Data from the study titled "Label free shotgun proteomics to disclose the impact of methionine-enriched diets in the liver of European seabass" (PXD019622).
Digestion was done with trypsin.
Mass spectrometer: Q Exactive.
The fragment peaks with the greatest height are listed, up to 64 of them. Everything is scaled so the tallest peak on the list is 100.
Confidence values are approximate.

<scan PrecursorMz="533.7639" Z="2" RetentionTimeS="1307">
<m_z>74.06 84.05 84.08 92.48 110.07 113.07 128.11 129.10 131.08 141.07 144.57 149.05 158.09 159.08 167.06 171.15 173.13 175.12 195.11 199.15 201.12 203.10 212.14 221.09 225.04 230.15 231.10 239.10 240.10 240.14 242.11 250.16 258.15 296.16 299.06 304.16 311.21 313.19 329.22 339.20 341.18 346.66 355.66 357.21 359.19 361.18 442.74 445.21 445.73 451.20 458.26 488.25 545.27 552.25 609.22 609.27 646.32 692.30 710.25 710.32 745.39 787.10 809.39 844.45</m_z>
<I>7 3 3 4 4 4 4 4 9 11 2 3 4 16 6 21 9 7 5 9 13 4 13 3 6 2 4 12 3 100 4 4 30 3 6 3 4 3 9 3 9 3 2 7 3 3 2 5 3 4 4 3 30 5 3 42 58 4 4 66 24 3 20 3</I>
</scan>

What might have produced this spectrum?
GTVVTGTM[Oxidation]ER - almost certain

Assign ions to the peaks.
74.06 is immonium T, 84.05 is immonium E-H2O, 131.08 is a2, 141.07 is b2-H2O, 158.09 is y1-NH3, 159.08 is b2, 171.15 is int(VV-CO), 173.13 is int(TV-CO), 175.12 is y1, 199.15 is int(VV), 201.12 is int(TV), 230.15 is a3, 240.14 is b3-H2O, 258.15 is b3, 304.16 is y2, 329.22 is a4, 339.20 is b4-H2O, 346.66 is y6-H2O++, 355.66 is y6++, 357.21 is b4, 359.19 is int(VTGT), 445.73 is y8-H2O++, 451.20 is y3, 458.26 is b5, 488.25 is y4-CH4SO, 545.27 is y5-CH4SO, 552.25 is y4, 609.27 is y5, 646.32 is y6-CH4SO, 692.30 is y6-H2O, 710.32 is y6, 745.39 is y7-CH4SO, 809.39 is y7, 844.45 is y8-CH4SO

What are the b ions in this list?
b2, b3, b4 and b5.

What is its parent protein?
Elongation factor Tu (tufm, A0A8P4GFF2), residues 275 to 284.

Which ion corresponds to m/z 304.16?
You are looking at y2 at m/z 304.16, which corresponds to the last 2 residues (ER), charge 1+.

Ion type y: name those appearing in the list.
y1, y2, y3, y4, y5, y6 and y7.